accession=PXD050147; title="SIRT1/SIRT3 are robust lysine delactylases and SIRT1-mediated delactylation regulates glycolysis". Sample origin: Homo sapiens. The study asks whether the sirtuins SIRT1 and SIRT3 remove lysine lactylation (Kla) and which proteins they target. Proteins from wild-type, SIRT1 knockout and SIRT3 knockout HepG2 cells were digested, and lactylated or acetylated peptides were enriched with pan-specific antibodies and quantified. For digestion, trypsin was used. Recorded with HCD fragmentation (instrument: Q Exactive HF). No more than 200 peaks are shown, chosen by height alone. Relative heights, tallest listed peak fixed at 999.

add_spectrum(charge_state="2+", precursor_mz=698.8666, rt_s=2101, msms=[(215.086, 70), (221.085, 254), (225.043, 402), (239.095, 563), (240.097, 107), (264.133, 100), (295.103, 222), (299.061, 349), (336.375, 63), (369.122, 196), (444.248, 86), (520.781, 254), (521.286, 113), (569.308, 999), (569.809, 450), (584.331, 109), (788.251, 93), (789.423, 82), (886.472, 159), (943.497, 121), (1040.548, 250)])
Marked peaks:
ion	m/z
y6	789.423
y7 +P	886.472
y8 +G	943.497
y9 +P	1040.548
y9++	520.781
y10++ +P	569.308
y9++ isotope	521.286
y10++ isotope	569.809
Putative peptide: TASPPGPPPYGK[+72.0211]R - outside chance, 35%; alternatively something else - favoured, 65%